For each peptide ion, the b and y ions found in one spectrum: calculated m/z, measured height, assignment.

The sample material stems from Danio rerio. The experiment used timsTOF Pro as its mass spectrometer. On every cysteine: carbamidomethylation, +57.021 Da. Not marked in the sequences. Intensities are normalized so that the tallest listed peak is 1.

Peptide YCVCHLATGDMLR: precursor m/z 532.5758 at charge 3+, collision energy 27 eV
324.101:1.00 <b2+>|507.263:0.72 <y9++>|587.279:0.94 <y10++>|591.292:0.90 <y5+>|636.813:0.33 <y11++>|692.340:0.42 <y6+>
716.828:0.49 <y12++>|720.259:0.14 <b5+>|763.377:0.27 <y7+>

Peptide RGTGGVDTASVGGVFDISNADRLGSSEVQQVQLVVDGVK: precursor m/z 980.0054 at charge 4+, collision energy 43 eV
246.181:0.14 <y2+>|303.203:0.09 <y3+>|308.687:0.42 <y6++>|365.229:0.46 <y7++>|372.199:0.09 <b4+>|372.685:0.78 <b8++>
408.204:0.52 <b9++>|418.230:0.38 <y4+>|429.258:0.40 <y8++>|451.720:0.53 <b10++>|501.254:0.62 <b11++>|517.298:0.90 <y5+>
528.289:0.25 <b6+>|529.765:0.64 <b12++>|542.822:0.31 <y10++>|558.276:0.40 <b13++>|606.851:1.00 <y11++>|607.810:0.24 <b14++>
616.366:0.71 <y6+>|643.316:0.33 <b7+>|656.385:0.20 <y12++>|681.344:0.41 <b15++>|720.906:0.48 <y13++>|729.451:0.23 <y7+>
738.857:0.49 <b16++>|744.363:0.28 <b8+>|795.400:0.59 <b17++>|815.401:0.09 <b9+>|836.449:0.22 <y16++>|838.916:0.27 <b18++>
857.509:0.22 <y8+>|892.991:0.47 <y17++>|902.433:0.63 <b10+>|931.456:0.55 <b20++>|956.578:0.55 <y9+>|971.042:0.51 <y18++>
1001.501:0.33 <b11+>|1058.522:0.64 <b12+>|1064.074:0.10 <y20++>|1067.020:0.21 <b22++>|1084.636:0.36 <y10+>|1115.544:0.19 <b13+>
1121.095:0.17 <y21++>|1123.562:0.36 <b23++>|1152.072:0.47 <b24++>|1164.611:0.44 <y22++>|1195.588:0.34 <b25++>|1212.695:0.10 <y11+>
1214.612:0.44 <b14+>|1221.153:0.26 <y23++>|1239.104:0.25 <b26++>|1278.667:0.43 <y24++>|1303.626:0.38 <b27++>|1311.763:0.09 <y12+>
1352.201:0.11 <y25++>|1353.160:0.09 <b28++>|1361.681:0.09 <b15+>|1401.735:0.35 <y26++>|1417.189:0.31 <b29++>|1458.757:0.09 <y28++>
1481.219:0.09 <b30++>|1589.792:0.09 <b17+>

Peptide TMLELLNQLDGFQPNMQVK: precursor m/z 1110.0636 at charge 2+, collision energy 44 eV
233.095:0.63 <b2+>|475.222:0.63 <b4+>|505.280:0.35 <y4+>|588.306:0.21 <b5+>|619.323:0.19 <y5+>|701.390:0.67 <b6+>
716.376:0.35 <y6+>|844.435:0.54 <y7+>|991.503:0.14 <y8+>|1048.524:0.19 <y9+>|1163.551:0.33 <y10+>|1276.635:0.17 <y11+>
1503.751:0.14 <b13+>|1518.737:1.00 <y13+>